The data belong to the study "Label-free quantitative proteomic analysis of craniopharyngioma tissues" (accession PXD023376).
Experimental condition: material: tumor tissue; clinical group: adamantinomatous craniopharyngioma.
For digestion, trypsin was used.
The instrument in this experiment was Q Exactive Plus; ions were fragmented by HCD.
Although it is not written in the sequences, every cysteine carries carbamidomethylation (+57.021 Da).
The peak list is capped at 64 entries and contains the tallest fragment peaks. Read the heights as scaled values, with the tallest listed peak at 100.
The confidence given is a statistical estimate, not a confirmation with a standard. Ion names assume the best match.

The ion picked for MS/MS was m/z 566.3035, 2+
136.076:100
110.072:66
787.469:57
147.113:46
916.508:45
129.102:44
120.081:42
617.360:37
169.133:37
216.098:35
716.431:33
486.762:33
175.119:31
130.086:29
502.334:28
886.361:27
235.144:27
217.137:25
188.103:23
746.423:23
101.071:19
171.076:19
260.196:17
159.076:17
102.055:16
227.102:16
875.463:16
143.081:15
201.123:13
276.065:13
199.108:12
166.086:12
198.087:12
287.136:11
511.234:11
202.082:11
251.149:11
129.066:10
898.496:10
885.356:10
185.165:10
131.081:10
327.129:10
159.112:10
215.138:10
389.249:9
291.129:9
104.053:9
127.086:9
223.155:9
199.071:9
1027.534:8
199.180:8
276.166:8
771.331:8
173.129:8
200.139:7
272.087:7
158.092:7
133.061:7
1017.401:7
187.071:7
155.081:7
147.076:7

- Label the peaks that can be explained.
  175.119 is y1; 276.166 is y2; 389.249 is y3; 502.334 is y4; 617.360 is y5; 716.431 is y6; 787.469 is y7; 916.508 is y8; 216.098 is b2; 158.092 is y1-NH3; 898.496 is y8-H2O; 198.087 is b2-H2O; 199.071 is b2-NH3; 327.129 is b3-H2O; 188.103 is a2; 102.055 is Imm-E

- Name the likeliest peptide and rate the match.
  NTEAVDLITR
How sure: 99%

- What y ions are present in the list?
  y1, y2, y3, y4, y5, y6, y7 and y8.

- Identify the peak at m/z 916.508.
  For m/z 916.508, the assignment is y8: the last 8 residues (EAVDLITR), charge 1+.

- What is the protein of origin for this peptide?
  Large ribosomal subunit protein bL27m (MRPL27, Q9P0M9), residues 110 to 119.